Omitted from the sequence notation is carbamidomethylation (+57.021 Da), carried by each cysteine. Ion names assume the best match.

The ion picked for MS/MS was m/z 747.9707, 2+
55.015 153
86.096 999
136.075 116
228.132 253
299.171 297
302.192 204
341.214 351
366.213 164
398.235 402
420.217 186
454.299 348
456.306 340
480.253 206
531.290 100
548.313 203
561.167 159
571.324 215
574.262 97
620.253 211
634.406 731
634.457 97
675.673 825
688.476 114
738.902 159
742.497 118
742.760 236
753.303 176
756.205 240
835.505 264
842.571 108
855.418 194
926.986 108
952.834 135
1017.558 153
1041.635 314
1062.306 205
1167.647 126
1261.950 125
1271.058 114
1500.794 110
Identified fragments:
86.096 imm L/I
228.132 b(2)
341.214 b(3)
454.299 b(4)
634.406 y(11)^2
742.497 y(6)
1041.635 y(9)
Peptide: NLLLAEVINVIKR 90%
Formula: C68H123N19O18; Backbone bonds with an ion: 4 of 12; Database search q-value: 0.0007; Source protein: 4-aminobutyrate aminotransferase, mitochondrial (ABAT, A0A5F5PIM6)

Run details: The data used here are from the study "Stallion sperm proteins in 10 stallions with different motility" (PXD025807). Sampled organism(s): Equus caballus. Recorded for this sample: material: spermatozoa; method: reversed-phase UHPLC, positive ESI, Q-TOF, auto MS/MS, label-free. Protease used: trypsin. MS2 fragmentation method: CID.